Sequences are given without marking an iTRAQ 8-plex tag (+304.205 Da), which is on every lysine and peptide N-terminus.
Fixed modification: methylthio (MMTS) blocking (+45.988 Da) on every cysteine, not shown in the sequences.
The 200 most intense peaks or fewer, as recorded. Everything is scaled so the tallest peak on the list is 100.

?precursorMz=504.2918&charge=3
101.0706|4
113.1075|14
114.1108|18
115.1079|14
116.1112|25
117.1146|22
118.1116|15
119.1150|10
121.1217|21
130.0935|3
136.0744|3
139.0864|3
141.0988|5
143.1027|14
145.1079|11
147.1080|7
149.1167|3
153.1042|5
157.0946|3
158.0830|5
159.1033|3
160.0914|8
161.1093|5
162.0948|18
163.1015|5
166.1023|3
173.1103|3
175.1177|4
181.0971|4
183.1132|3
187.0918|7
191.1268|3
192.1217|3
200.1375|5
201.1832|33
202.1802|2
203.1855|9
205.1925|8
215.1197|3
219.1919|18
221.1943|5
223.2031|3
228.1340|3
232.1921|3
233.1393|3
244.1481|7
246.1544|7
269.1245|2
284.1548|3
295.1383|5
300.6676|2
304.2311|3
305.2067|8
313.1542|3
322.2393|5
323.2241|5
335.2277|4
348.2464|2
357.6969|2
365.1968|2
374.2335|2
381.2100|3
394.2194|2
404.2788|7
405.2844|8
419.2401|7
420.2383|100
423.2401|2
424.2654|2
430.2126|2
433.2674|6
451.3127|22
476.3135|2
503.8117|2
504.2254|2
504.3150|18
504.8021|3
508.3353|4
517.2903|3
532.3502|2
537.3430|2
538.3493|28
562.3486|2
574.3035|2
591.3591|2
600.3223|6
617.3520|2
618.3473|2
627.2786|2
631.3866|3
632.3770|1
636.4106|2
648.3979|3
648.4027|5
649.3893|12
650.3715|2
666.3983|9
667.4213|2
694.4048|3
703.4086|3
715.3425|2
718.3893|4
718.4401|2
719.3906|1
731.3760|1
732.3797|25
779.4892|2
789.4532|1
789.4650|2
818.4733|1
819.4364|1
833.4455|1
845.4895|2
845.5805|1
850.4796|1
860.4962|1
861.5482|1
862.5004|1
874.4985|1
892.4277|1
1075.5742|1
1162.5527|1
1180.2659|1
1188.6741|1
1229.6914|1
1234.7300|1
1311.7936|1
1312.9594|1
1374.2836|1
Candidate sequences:
1. DPTNIQSK, probability 0.99
Mods: only the fixed ones; Chemical formula: C51[13C]14H111N17[15N]2O21; Matched intensity: 44%; Bond coverage: 6 of 7; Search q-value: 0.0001; Protein match: Spectrin alpha chain, non-erythrocytic 1 (SPTAN1, Q13813); Taxon: Homo sapiens; Observed mass: 1509.854 Da; Residues the ladder does not order: T3-N4
Matched peaks:
immonium Q	101.0706
tag reporter	113.1075
tag reporter	114.1108
tag reporter	115.1079
tag reporter	116.1112
tag reporter	117.1146
tag reporter	118.1116
tag reporter	119.1150
tag reporter	121.1217
b1	420.2383
y1	451.3127
b2	517.2903
y2	538.3493
b3-H2O	600.3223
y3-H2O	648.3979
y3	666.3983
b4	732.3797
y4	779.4892

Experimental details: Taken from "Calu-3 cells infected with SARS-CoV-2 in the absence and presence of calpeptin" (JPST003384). Taxon: Homo sapiens. Recorded for this sample: strain: Calu-3; material: cells. The protease here was trypsin. Which instrument? TripleTOF 5600.